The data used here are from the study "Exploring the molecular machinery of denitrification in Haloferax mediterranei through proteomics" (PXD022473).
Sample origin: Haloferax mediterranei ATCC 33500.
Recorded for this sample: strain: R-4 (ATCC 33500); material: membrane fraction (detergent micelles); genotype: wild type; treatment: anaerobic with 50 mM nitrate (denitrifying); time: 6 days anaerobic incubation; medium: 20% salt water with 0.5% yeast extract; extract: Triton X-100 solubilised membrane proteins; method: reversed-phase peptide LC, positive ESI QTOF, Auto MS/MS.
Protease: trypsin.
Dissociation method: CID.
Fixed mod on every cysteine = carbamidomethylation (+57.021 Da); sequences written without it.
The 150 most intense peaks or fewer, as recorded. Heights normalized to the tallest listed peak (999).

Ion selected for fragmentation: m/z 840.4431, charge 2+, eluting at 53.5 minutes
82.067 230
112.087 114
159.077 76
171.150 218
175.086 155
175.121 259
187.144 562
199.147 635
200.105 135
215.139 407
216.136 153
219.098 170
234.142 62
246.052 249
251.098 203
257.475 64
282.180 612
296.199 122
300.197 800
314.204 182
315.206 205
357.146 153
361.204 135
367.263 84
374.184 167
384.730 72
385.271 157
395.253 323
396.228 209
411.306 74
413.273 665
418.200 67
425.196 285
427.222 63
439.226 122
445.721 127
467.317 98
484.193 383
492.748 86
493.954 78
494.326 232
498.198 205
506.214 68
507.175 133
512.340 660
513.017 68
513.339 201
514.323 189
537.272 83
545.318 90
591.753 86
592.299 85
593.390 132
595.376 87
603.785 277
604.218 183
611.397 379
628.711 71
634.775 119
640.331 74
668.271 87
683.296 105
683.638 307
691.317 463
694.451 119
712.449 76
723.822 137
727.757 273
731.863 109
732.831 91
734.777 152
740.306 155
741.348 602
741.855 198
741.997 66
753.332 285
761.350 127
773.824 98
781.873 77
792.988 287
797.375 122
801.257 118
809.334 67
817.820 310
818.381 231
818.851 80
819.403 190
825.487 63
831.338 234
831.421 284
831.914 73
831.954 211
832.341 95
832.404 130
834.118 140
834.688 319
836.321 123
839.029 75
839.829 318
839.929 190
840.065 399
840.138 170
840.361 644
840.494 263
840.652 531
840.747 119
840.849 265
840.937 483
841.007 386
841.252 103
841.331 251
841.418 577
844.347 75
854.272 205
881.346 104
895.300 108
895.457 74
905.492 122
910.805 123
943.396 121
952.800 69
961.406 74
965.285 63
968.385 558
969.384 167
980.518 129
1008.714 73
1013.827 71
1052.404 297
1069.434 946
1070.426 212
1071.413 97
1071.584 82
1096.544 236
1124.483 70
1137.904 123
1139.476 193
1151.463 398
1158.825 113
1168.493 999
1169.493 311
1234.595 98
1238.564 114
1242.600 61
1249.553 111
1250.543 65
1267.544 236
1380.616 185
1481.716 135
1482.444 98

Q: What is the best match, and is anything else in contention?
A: VVTLVVTNNGDETYR (90%)

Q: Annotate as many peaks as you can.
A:
1168.493: y10
1069.434: y9
300.197: b3
413.273: b4
512.340: b5
199.147: b2
282.180: b3-H2O
741.348: y13++
968.385: y8
611.397: b6
1169.493: y10 isotope
1052.404: y9-NH3
831.421: prec-H2O++
175.121: y1
494.326: b5-H2O
171.150: a2
513.339: b5 isotope
741.855: y13++ isotope
314.204: int. VTL
969.384: y8 isotope
740.306: y6
1481.716: y13
593.390: b6-H2O
980.518: b10-NH3
439.226: y3
694.451: b7-H2O
112.087: imm R-NH3
1249.553: y11-H2O
683.296: y5
712.449: b7

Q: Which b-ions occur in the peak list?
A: b2, b3, b4, b5, b6 and b7.

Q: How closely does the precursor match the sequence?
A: Calculated m/z 840.4336 implies an error of +11.3 ppm.

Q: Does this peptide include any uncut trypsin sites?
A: Missed sites: 0.

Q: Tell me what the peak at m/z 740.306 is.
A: m/z 740.306 represents y6, namely the last 6 residues (GDETYR), charge 1+.